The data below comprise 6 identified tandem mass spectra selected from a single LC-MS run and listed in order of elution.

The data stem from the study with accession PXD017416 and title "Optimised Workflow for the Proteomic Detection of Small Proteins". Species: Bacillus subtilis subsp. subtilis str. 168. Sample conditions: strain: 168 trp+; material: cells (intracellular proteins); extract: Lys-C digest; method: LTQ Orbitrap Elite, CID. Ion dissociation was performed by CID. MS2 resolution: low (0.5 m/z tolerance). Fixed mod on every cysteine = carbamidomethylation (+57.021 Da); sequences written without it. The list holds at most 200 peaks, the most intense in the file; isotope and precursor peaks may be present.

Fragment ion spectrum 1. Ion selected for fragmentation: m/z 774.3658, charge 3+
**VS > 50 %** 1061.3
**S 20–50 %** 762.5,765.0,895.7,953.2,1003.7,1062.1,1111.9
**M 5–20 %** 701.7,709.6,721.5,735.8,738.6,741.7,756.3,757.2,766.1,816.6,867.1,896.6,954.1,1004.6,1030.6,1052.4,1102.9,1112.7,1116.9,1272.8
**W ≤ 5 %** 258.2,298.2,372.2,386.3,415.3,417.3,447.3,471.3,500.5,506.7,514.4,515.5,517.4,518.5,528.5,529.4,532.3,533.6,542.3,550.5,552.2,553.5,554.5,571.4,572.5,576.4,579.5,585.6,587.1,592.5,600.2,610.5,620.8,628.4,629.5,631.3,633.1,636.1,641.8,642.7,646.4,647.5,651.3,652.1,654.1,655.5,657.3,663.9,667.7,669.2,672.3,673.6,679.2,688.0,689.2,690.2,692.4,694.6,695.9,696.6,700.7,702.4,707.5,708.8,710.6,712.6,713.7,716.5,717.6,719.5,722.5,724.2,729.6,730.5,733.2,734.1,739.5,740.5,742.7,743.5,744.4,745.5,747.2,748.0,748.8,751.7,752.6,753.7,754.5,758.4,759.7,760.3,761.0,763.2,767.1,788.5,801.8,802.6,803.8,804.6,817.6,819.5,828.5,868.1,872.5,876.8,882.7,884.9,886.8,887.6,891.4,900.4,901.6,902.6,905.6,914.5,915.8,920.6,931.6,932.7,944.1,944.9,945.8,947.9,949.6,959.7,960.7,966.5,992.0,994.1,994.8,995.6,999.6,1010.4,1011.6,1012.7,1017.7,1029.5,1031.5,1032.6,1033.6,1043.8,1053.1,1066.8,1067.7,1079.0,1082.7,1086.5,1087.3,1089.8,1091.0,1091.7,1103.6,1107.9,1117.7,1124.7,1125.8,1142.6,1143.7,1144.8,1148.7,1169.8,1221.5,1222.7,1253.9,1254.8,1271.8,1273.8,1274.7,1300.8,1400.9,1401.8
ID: VTDTDGTVTSYDYDSEGRLVK, 99%
Precursor error: +2.1 ppm | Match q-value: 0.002
Annotated peaks: 532.3 b5 | 709.6 b13²⁺ | 716.5 y12²⁺ | 735.8 y20-H2O³⁺ or y20-NH3³⁺ | 816.6 y14²⁺ | 895.7 y16²⁺ | 953.2 y17²⁺ | 1003.7 y18²⁺ | 1052.4 y19-H2O²⁺ or y19-NH3²⁺ | 1061.3 y19²⁺ | 1111.9 y20²⁺

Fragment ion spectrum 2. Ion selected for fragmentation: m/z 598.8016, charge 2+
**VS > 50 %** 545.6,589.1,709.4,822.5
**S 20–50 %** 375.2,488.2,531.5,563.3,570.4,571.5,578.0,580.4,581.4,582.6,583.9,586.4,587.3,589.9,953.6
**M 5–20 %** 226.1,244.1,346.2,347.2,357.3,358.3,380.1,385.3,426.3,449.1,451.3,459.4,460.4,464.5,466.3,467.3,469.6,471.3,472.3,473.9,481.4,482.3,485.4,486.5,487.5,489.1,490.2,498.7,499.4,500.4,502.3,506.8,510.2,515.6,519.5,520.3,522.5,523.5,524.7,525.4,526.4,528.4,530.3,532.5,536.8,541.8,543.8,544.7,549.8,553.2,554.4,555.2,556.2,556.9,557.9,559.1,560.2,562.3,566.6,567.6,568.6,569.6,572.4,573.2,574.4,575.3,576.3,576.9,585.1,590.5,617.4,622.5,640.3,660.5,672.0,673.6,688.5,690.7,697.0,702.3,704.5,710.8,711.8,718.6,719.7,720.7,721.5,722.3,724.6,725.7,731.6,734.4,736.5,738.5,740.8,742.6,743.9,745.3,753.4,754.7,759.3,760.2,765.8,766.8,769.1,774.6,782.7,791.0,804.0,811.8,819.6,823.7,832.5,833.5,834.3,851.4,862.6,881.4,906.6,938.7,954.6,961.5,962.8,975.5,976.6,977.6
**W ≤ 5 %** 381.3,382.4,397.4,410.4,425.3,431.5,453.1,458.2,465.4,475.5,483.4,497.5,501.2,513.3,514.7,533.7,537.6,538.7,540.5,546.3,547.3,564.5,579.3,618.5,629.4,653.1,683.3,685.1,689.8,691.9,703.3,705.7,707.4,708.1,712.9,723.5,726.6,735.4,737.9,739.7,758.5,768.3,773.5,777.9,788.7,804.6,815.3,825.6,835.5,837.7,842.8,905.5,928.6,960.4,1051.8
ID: NEMISYIQAK, 99%
Precursor error: -1.7 ppm | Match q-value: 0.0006
Annotated peaks: 226.1 b2-H2O | 244.1 b2 | 346.2 y3 | 375.2 b3 | 459.4 y4 | 471.3 b4-NH3 | 488.2 b4 | 489.1 b4 isotope | 622.5 y5 | 709.4 y6 | 822.5 y7 | 851.4 b7 | 953.6 y8 | 954.6 y8 isotope | 961.5 b8-H2O

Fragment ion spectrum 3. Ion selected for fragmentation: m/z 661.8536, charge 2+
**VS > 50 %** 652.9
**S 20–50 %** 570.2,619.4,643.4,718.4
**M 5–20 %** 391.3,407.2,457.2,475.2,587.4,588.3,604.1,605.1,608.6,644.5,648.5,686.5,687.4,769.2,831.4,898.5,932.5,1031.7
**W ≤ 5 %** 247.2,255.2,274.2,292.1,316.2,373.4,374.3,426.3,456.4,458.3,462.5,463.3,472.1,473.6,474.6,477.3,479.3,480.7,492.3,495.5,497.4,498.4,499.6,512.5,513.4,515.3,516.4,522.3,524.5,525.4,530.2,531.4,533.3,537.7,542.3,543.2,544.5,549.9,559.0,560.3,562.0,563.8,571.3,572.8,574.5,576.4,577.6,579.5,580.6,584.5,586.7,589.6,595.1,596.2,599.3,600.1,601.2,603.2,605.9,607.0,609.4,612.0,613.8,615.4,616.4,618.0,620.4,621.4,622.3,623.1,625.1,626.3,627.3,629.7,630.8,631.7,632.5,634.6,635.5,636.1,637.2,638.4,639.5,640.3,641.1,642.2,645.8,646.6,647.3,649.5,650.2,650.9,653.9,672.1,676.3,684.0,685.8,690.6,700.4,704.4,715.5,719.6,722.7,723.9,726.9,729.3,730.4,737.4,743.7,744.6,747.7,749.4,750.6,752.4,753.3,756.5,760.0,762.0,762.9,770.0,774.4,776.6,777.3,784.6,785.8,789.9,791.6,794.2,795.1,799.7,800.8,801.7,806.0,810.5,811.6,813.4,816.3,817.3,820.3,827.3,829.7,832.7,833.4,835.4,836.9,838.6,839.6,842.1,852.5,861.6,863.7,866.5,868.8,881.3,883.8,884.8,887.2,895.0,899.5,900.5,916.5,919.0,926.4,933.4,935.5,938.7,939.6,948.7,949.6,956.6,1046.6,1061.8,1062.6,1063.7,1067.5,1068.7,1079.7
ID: QYVTIVPDYPK, 99%
Precursor error: +0.6 ppm | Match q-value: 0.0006
Annotated peaks: 292.1 b2 | 391.3 b3 | 407.2 y3 | 475.2 b4-NH3 | 587.4 b5-H2O | 588.3 b5-NH3 | 619.4 y5 | 620.4 y5 isotope | 652.9 precursor-H2O²⁺ | 686.5 b6-H2O | 687.4 b6-NH3 | 704.4 b6 | 718.4 y6 | 719.6 y6 isotope | 831.4 y7 | 898.5 b8-H2O | 932.5 y8 | 933.4 y8 isotope | 1031.7 y9 | 1062.6 b9-NH3 | 1063.7 b9-NH3 isotope

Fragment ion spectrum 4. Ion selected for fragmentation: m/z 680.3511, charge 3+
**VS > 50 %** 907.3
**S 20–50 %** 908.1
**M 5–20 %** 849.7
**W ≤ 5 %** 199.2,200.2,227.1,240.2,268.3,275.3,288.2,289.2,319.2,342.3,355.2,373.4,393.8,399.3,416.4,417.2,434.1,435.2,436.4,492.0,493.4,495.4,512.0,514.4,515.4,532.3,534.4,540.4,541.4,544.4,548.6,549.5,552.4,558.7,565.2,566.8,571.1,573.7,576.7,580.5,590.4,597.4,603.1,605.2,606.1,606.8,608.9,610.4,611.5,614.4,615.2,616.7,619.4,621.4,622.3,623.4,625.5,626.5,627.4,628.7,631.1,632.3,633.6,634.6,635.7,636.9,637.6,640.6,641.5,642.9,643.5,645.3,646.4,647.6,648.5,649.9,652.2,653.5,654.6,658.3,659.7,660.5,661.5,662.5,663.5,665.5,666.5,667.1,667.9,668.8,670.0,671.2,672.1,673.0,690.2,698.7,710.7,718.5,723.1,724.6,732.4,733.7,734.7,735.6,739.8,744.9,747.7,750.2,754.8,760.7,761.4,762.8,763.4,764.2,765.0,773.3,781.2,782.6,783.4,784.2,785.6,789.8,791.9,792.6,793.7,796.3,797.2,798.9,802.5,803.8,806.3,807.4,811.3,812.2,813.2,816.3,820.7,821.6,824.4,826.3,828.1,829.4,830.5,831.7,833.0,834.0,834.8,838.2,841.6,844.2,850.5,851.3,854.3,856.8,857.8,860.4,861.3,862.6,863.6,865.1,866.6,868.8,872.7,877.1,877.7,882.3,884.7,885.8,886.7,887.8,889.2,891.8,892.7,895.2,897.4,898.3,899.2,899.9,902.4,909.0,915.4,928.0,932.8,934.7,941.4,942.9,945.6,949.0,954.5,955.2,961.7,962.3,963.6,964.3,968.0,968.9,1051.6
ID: LIDGDFVAEVNRLYQMR, 90%
Precursor error: +0.4 ppm | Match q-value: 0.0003
Annotated peaks: 640.6 y10²⁺ | 763.4 y12²⁺ | 820.7 y13²⁺ | 849.7 y14²⁺ | 907.3 y15²⁺

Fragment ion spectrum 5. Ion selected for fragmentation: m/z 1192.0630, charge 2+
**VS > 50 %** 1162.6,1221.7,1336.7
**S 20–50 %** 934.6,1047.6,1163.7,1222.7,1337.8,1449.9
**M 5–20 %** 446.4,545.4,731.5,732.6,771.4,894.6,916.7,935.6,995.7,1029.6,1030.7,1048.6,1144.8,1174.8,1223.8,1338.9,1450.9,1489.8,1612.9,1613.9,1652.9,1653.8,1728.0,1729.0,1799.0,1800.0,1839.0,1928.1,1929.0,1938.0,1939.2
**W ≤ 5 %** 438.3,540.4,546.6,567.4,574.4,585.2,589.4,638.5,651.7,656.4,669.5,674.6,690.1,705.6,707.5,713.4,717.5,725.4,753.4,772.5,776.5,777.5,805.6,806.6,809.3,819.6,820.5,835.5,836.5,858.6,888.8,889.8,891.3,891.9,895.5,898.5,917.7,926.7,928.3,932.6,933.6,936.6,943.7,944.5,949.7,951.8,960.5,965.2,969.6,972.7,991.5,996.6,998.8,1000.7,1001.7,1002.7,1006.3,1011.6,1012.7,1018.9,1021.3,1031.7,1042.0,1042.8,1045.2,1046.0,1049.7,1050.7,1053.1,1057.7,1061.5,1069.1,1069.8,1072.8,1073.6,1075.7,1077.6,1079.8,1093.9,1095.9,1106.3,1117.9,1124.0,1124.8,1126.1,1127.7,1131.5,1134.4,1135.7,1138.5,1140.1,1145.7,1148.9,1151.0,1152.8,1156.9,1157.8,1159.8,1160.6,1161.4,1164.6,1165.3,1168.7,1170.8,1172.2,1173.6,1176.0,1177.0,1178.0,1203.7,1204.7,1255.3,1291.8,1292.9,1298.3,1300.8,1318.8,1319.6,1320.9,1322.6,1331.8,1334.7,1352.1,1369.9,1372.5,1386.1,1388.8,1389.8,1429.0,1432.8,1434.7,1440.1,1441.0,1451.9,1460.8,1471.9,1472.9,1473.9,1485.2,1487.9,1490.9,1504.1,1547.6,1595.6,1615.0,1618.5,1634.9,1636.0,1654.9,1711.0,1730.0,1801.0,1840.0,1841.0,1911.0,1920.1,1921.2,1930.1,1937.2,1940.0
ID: DGGLLEADYLDPETYGEVGEIK, 99%
Precursor error: -0.0 ppm | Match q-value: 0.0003
Annotated peaks: 446.4 y4 | 545.4 y5 | 546.6 y5 isotope | 638.5 b7-H2O | 656.4 b7 | 674.6 y6 | 731.5 y7 | 732.6 y7 isotope | 753.4 b8-H2O | 771.4 b8 | 772.5 b8 isotope | 894.6 y8 | 895.5 y8 isotope | 916.7 b9-H2O | 917.7 b9-H2O isotope | 934.6 b9 | 935.6 b9 isotope | 995.7 y9 | 996.6 y9 isotope | 1029.6 b10-H2O | 1030.7 b10-H2O isotope | 1047.6 b10 | 1048.6 b10 isotope | 1077.6 y19²⁺ | 1106.3 y20²⁺ | 1162.6 b11 | 1163.7 b11 isotope | 1203.7 y11-H2O | 1221.7 y11 | 1222.7 y11 isotope | 1318.8 y12-H2O | 1319.6 y12-NH3 | 1336.7 y12 | 1337.8 y12 isotope | 1388.8 b13 | 1389.8 b13 isotope | 1449.9 y13 | 1450.9 y13 isotope | 1489.8 b14 | 1490.9 b14 isotope | 1612.9 y14 | 1613.9 y14 isotope | 1634.9 b15-H2O | 1652.9 b15 | 1653.8 b15 isotope | 1711.0 y15-NH3 | 1728.0 y15 | 1729.0 y15 isotope | 1799.0 y16 | 1800.0 y16 isotope | 1839.0 b17 | 1840.0 b17 isotope | 1928.1 y17 | 1929.0 y17 isotope | 1938.0 b18 | 1939.2 b18 isotope

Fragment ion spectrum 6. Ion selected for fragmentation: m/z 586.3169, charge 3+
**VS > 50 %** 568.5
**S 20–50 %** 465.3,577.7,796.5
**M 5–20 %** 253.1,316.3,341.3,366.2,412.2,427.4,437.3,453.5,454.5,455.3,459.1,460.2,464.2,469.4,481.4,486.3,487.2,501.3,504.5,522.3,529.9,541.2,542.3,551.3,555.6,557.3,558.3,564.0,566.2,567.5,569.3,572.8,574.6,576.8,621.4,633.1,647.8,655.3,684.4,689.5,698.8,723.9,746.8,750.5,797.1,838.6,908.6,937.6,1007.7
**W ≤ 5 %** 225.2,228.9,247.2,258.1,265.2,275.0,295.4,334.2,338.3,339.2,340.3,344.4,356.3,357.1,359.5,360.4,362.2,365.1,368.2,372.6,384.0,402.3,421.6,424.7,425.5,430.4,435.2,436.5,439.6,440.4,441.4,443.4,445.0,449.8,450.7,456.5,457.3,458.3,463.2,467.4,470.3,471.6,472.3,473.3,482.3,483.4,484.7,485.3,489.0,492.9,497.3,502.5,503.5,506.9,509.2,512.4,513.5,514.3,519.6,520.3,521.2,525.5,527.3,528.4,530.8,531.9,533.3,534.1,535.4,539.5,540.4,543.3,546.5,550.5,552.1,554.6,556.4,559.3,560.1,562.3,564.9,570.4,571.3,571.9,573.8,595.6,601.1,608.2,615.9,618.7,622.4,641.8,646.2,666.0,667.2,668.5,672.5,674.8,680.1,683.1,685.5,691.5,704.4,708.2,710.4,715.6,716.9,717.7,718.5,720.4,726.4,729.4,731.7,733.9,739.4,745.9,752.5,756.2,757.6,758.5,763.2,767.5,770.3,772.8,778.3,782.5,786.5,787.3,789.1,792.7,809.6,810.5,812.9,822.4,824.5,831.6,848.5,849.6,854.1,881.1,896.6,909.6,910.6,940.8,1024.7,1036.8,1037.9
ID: ALLEEVPGVVEVEQVF, 90%
Precursor error: -0.3 ppm | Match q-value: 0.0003
Annotated peaks: 427.4 b4 | 504.5 b10²⁺ | 568.5 b11²⁺ | 621.4 y5 | 622.4 y5 isotope | 655.3 b6 | 746.8 b14²⁺ | 752.5 b7 | 796.5 b15²⁺ | 908.6 b9 | 909.6 b9 isotope | 1007.7 b10